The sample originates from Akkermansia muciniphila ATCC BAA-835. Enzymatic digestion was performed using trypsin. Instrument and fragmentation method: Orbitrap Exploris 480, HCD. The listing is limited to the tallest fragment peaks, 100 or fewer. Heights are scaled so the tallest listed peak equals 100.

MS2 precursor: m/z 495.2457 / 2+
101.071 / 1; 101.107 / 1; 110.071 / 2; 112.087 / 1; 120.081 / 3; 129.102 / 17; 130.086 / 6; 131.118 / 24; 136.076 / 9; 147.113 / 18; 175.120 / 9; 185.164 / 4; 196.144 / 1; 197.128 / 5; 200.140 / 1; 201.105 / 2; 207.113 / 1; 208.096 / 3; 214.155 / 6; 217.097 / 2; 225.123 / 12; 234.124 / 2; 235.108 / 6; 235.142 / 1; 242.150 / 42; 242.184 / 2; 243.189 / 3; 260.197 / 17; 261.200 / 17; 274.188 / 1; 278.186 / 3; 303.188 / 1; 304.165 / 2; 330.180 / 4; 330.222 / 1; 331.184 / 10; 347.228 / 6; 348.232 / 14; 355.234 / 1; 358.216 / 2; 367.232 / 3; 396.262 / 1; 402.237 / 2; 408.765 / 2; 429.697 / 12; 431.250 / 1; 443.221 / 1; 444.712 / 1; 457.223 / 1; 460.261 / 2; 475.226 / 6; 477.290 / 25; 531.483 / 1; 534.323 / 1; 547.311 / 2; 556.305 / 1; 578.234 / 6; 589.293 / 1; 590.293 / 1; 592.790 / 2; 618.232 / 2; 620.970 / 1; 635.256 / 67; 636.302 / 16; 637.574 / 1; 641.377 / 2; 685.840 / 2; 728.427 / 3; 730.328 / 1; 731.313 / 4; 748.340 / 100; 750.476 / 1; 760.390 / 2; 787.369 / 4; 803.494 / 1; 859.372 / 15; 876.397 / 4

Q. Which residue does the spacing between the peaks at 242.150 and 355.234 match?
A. A difference of 113.084 is observed; it matches leucine or isoleucine (L/I), residue mass 113.084.

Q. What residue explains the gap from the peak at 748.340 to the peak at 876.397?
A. With a residue mass of 128.059, glutamine (Q) matches the gap of 128.057.

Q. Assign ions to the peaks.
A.
175.120: y1 +R
304.165: y2 +E
475.226: y4 +GN
578.234: y5 +C
635.256: y6 +G
748.340: y7 +I
876.397: y8 +Q
242.150: b2 +LQ
355.234: b3 +I
618.232: y6-NH3
730.328: y7-H2O
731.313: y7-NH3
859.372: y8-NH3
429.697: y8-H2O^2
225.123: b2-NH3
214.155: a2
101.071: imm Q
112.087: imm R-NH3

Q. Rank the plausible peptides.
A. LQIGCGNER
Confidence: high, 99%

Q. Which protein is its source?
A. FtsX-like permease family protein (Amuc_0334, B2UMW7), residues 106 to 114.

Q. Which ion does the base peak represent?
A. The peak at m/z 748.340 is assigned to y7, which represents the last 7 residues (IGCGNER), charge 1+.

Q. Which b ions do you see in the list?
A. b2 and b3.

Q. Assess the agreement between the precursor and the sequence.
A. Error +0.8 ppm vs. calculated m/z 495.2453.